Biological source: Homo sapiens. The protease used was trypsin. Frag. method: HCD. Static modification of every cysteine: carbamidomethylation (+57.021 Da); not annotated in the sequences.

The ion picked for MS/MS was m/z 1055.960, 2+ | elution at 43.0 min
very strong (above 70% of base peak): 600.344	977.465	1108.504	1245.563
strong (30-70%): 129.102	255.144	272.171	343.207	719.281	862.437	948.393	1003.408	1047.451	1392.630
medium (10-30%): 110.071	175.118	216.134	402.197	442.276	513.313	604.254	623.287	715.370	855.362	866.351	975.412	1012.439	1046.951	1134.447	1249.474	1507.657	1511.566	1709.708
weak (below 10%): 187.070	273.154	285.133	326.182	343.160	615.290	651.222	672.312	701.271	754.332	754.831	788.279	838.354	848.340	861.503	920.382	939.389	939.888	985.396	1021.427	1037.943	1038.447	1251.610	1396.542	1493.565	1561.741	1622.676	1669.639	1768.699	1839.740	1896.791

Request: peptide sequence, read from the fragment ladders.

Precursor (2+) at m/z 1055.960: neutral mass 2109.905 Da.

Reading from the C-terminal end, the y series starts at water plus a proton (19.018):
y1 175.118: +156.100 = R
y2 272.171: +97.053 = P
y3 343.207: +71.036 = A
y4 442.276: +99.069 = V
y5 513.313: +71.037 = A
y6 600.344: +87.031 = S
y7 715.370: +115.026 = D
y8 862.437: +147.067 = F
y9 977.465: +115.028 = D
y10 1108.504: +131.039 = M
y11 1245.563: +137.059 = H
y12 1392.630: +147.067 = F
y13 1507.657: +115.027 = D
y14 1622.676: +115.019 = D
y15 1709.708: +87.032 = S
Subtracting the last y ion from MH+: 401.20 = an unassigned stretch

The b ions, taken from the N-terminus, build up from a proton (1.007):
b2 216.134: +215.127 = a gap consistent with K + S
b3 273.154: +57.020 = G
b4 402.197: +129.043 = E
b6 604.254: +202.057 = a gap consistent with D + S
b7 719.281: +115.027 = D
b8 866.351: +147.070 = F
b9 1003.408: +137.057 = H
b10 1134.447: +131.039 = M
b11 1249.474: +115.027 = D
b12 1396.542: +147.068 = F
b13 1511.566: +115.024 = D
b15 1669.639: +158.073 = a gap consistent with A + S, or G + T
b16 1768.699: +99.060 = V
b17 1839.740: +71.041 = A
The last b ion falls 253.16 short of MH+ minus water, which corresponds to a gap consistent with P + R

Sequence with mass gaps: [215.127 Da]GESDDFHMDFDSAVAPR.

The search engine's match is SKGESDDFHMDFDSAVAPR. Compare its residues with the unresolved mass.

SK accounts for the 215.127 gap (calc. 215.127).
Total: 2109.906 Da calculated, 2109.905 Da from the precursor.

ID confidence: very high
Ions assigned:
- y1, 175.12
- y2, 272.17
- y3, 343.21
- y4, 442.28
- y5, 513.31
- y6, 600.34
- y7, 715.37
- y8, 862.44
- y9, 977.47
- y10, 1108.50
- y11, 1245.56
- y11++, 623.29
- y12, 1392.63
- y13, 1507.66
- y13++, 754.33
- y14, 1622.68
- y15, 1709.71
- y15++, 855.36
- y17++, 948.39
- y18++, 1012.44
- b2, 216.13
- b3, 273.15
- b4, 402.20
- b6, 604.25
- b7, 719.28
- b8, 866.35
- b9, 1003.41
- b10, 1134.45
- b11, 1249.47
- b12, 1396.54
- b13, 1511.57
- b15, 1669.64
- b16, 1768.70
- b17, 1839.74
- b17++, 920.38
- y3-NH3, 326.18
- y17-H2O++, 939.39
- y17-NH3++, 939.89
- b3-H2O, 255.14
- b7-H2O, 701.27
- b8-H2O, 848.34
- b9-H2O, 985.40
- b13-H2O, 1493.57
- a8, 838.35
- a9, 975.41
- precursor-H2O++, 1046.95
- precursor-NH3++, 1047.45
- internal-GE, 187.07
- internal-FH, 285.13
- immonium H, 110.07
- y13++ 13C, 754.83